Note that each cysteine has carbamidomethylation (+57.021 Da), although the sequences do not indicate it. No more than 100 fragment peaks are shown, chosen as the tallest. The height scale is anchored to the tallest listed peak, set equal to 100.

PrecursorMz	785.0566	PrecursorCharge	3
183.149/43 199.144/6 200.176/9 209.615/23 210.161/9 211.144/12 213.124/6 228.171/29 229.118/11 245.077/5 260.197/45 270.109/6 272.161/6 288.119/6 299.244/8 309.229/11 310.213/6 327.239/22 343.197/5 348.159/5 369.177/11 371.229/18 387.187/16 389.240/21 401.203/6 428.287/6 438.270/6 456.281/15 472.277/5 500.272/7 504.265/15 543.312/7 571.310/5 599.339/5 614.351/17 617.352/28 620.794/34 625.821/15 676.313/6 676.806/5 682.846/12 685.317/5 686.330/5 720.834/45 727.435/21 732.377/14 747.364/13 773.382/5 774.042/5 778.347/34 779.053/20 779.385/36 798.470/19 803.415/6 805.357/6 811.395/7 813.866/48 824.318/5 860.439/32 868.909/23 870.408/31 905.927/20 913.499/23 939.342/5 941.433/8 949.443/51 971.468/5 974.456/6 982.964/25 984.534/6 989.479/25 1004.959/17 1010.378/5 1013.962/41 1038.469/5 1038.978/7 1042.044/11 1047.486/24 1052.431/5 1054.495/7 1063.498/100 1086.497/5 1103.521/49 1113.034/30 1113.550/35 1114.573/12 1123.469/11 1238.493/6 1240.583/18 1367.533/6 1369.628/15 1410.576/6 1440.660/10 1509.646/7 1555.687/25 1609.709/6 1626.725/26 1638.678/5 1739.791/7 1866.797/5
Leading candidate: KVVESAIAN[Deamidated]AEHNEGADIDELK (firm)
Mods: deamidation on N9 | Calculated mass: 2352.1445 Da | Precursor mass error: +1.5 ppm | Share of listed intensity explained: 83% | Cleavages seen: 20 of 21 | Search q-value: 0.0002 | Neutral mass: 2352.148 Da
Ions assigned:
199.144 → int(VV)
200.176 → a2
210.161 → b2-18
211.144 → b2-17
228.171 → b2
229.118 → int(VE)
245.077 → int(DE)
260.197 → y2
270.109 → int(ESA-18)
272.161 → b5^2
288.119 → int(ESA)
299.244 → a3
309.229 → b3-18
310.213 → b3-17
327.239 → b3
343.197 → int(SAIA)
371.229 → y3-18
387.187 → int(VESA)
389.240 → y3
401.203 → int(ESAI)
428.287 → a4
438.270 → b4-18
456.281 → b4
504.265 → y4
543.312 → b5
599.339 → y5-18
614.351 → b6
617.352 → y5
620.794 → y11^2
625.821 → b12^2
676.313 → y12-18^2
676.806 → y12-17^2
682.846 → b13^2
685.317 → y12^2
720.834 → y13^2
727.435 → b7
732.377 → y6
747.364 → b14^2
778.347 → y14^2
779.053 → precursor-18^3
779.385 → precursor-17^3
798.470 → b8
803.415 → y7
805.357 → y15-17^2
811.395 → b16^2
813.866 → y15^2
860.439 → y8
868.909 → b17^2
870.408 → y16^2
905.927 → y17^2
913.499 → b9
949.443 → y18^2
971.468 → y9-18
974.456 → b19-17^2
982.964 → b19^2
984.534 → b10
989.479 → y9
1004.959 → y19-18^2
1013.962 → y19^2
1038.978 → b20-17^2
1047.486 → b20^2
1054.495 → y20-18^2
1063.498 → y20^2
1086.497 → y10-17
1103.521 → y10
1113.034 → y21^2
1240.583 → y11
1369.628 → y12
1440.660 → y13
1555.687 → y14
1609.709 → y15-17
1626.725 → y15

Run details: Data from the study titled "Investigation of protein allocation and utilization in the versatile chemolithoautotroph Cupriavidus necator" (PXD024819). The sample was obtained from Cupriavidus necator H16. The study asks how the chemolithoautotroph Cupriavidus necator H16 allocates its proteome across growth conditions. Cells were grown in chemostats limited by fructose, formate, succinate or ammonium, with the dilution (growth) rate raised stepwise from 0.05 to 0.25 per hour. Steady-state proteomes were quantified label-free and used to constrain a resource balance analysis model. The sample: strain: H16 (DSM 428); genome: GCA_000009285.2; material: whole cells; setting: chemostat steady state; medium: minimal medium, ammonium limitation (fructose carbon source); dilution rate: 0.25 per hour. Enzyme: trypsin. The instrument in this experiment was Q Exactive HF; ions were fragmented by HCD.